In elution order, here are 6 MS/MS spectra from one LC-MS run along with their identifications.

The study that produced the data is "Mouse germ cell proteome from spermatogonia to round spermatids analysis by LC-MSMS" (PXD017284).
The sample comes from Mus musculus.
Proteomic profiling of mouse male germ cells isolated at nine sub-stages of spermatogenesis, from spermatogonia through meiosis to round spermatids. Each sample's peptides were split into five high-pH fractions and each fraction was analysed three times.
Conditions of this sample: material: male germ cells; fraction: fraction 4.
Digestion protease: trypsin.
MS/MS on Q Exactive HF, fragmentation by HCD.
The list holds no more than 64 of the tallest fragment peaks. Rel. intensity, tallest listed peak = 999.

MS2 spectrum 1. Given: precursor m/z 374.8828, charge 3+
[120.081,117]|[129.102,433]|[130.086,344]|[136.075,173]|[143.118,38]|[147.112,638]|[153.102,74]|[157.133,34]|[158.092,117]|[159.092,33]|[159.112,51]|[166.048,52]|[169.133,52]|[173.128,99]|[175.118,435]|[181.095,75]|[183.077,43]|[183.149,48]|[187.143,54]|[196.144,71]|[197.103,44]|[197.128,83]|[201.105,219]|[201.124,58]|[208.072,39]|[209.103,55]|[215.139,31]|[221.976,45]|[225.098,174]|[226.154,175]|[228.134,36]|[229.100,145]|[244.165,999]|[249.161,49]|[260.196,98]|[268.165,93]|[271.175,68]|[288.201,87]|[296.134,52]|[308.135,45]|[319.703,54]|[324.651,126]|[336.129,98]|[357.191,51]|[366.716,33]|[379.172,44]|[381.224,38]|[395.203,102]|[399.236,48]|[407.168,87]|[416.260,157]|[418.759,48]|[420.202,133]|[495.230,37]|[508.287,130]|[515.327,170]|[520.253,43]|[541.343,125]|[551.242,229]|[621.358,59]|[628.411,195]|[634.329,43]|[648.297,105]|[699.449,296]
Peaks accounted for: 175.118 is y1, 288.201 is y2, 416.260 is y3, 515.327 is y4, 628.411 is y5, 699.449 is y6, 418.759 is y7(2+), 495.230 is b5, 158.092 is y1-NH3, 271.175 is y2-NH3, 399.236 is y3-NH3, 183.077 is b2-NH3, 407.168 is b4-NH3, 296.134 is int(SHA)
Peptide candidates:
  AQSHALVQLR (confident, 99%)
Bonds covered: 7 of 9
Protein's organism: Mus musculus

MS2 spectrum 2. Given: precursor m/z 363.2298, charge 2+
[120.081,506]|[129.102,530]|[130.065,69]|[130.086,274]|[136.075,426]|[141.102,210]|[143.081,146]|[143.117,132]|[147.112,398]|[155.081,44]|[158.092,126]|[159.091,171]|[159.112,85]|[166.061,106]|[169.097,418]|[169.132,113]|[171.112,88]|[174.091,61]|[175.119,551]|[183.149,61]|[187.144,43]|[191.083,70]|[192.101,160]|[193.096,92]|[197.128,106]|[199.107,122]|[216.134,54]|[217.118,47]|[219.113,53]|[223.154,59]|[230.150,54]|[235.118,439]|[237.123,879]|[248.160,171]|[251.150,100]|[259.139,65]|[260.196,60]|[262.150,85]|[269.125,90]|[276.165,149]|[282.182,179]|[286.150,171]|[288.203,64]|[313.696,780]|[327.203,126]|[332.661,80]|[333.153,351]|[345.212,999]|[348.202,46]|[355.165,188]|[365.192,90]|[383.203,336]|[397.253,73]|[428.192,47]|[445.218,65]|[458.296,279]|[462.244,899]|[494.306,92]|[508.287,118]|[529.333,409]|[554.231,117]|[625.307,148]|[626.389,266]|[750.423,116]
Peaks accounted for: 147.112 is y1, 248.160 is y2, 345.212 is y3, 458.296 is y4, 529.333 is y5, 626.389 is y6, 313.696 is y6(2+), 197.128 is b2, 129.102 is y1-H2O, 130.086 is y1-NH3, 230.150 is y2-H2O, 327.203 is y3-H2O, 169.132 is a2, 282.182 is int(PAL)
Peptide candidates:
  VPALPTK (confident, 99%)
Bonds covered: 6 of 6
Protein's organism: Mus musculus

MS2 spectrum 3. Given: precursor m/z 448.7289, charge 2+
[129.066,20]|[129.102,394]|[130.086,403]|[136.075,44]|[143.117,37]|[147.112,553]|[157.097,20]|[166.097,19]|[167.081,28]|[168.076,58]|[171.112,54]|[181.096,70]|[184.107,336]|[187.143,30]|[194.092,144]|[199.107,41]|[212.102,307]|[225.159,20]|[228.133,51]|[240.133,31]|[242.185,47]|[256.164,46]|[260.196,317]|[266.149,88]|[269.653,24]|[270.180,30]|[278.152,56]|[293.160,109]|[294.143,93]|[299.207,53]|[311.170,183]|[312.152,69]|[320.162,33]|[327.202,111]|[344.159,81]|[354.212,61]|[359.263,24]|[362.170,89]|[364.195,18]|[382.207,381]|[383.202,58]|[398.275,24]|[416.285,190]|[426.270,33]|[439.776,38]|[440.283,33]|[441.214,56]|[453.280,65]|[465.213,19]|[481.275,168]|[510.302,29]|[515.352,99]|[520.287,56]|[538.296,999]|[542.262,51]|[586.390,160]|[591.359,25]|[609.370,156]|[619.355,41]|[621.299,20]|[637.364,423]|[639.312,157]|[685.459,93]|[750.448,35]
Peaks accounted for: 147.112 is y1, 278.152 is y2, 441.214 is y3, 542.262 is y4, 639.312 is y5, 320.162 is y5(2+), 129.102 is y1-H2O, 130.086 is y1-NH3, 621.299 is y5-H2O, 240.133 is b3-H2O, 136.075 is imm(Y)
Peptide candidates:
  GSIPTYMK (confident, 99%)
Bonds covered: 5 of 7
Protein's organism: Mus musculus

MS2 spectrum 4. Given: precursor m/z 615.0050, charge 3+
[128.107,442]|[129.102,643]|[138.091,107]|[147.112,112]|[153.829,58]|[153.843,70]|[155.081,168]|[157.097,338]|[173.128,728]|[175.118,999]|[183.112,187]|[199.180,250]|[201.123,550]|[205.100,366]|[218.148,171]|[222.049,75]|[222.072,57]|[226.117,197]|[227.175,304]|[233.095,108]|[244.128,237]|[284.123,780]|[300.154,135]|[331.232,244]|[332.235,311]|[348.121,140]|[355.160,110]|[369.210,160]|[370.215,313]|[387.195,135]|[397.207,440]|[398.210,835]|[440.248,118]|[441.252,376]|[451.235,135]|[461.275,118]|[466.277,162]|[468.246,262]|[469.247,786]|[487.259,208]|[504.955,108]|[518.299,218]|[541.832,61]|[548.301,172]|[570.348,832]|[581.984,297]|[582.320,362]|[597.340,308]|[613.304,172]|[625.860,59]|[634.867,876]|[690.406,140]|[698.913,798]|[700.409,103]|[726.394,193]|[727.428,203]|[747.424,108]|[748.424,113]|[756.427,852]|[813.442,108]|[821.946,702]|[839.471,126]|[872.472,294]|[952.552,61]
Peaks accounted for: 175.118 is y1, 387.195 is y3, 541.832 is y9(2+), 570.348 is y10(2+), 634.867 is y11(2+), 698.913 is y12(2+), 756.427 is y13(2+), 821.946 is y14(2+), 548.301 is y14(3+), 872.472 is y15(2+), 581.984 is y15(3+), 201.123 is b2, 613.304 is y5-NH3, 726.394 is y6-NH3, 839.471 is y7-NH3, 952.552 is y8-NH3, 625.860 is y11-H2O(2+), 690.406 is y12-NH3(2+), 747.424 is y13-H2O(2+), 813.442 is y14-NH3(2+), 183.112 is b2-H2O, 173.128 is a2, 199.180 is int(LL-CO), 205.100 is int(TM-CO), 227.175 is int(LL), 233.095 is int(TM), 244.128 is int(DK), 300.154 is int(EGL), 348.121 is int(TMD), 582.320 is y15(3+) iso1
Peptide candidates:
  VTMDKEGLLLLSRPDR (confident, 99%)
Bonds covered: 9 of 15
Protein's organism: Bos taurus

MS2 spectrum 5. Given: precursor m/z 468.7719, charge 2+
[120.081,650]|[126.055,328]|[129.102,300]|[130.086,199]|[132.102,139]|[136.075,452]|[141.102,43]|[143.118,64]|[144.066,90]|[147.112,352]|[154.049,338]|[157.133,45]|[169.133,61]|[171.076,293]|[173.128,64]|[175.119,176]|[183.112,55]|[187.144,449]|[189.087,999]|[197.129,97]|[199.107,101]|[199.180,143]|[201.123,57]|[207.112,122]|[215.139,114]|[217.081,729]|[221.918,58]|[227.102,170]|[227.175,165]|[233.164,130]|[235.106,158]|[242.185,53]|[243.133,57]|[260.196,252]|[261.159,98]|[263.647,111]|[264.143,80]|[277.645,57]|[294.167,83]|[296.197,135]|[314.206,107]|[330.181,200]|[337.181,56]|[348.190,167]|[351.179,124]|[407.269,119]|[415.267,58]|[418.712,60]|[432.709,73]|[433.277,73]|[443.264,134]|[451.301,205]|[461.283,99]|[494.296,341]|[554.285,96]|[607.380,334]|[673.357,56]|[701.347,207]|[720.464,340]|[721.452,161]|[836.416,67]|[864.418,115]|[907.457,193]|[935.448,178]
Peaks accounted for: 147.112 is y1, 260.196 is y2, 407.269 is y3, 494.296 is y4, 607.380 is y5, 720.464 is y6, 217.081 is b2, 129.102 is y1-H2O, 130.086 is y1-NH3, 242.185 is y2-H2O, 189.087 is a2, 296.197 is int(LLS-H2O), 314.206 is int(LLS), 330.181 is int(LSF-H2O), 348.190 is int(LSF), 120.081 is imm(F)
Peptide candidates:
  SELLSFIK (confident, 99%)
Bonds covered: 6 of 7
Protein's organism: Mus musculus

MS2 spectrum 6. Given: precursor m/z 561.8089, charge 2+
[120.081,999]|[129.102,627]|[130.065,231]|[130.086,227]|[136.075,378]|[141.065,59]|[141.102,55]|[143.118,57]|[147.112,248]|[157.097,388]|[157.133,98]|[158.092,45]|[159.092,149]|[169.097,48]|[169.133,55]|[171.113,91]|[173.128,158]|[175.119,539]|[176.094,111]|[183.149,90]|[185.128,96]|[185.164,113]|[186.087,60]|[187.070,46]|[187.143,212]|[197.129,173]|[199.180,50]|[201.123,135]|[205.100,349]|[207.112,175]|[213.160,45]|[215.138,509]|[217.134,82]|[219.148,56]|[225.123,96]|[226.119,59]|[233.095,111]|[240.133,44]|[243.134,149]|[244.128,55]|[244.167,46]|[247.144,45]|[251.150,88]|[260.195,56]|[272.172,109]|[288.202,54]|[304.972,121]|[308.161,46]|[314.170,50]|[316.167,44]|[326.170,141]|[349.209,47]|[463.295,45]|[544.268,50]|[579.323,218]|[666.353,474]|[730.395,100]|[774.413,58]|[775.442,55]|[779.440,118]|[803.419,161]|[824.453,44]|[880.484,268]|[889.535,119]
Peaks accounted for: 175.119 is y1, 288.202 is y2, 579.323 is y5, 666.353 is y6, 779.440 is y7, 880.484 is y8, 243.134 is b2, 158.092 is y1-NH3, 225.123 is b2-H2O, 326.170 is b3-H2O, 215.138 is a2, 120.081 is imm(F)
Peptide candidates:
  ELTLSGFSLR (confident, 99%)
Bonds covered: 6 of 9
Protein's organism: Mus musculus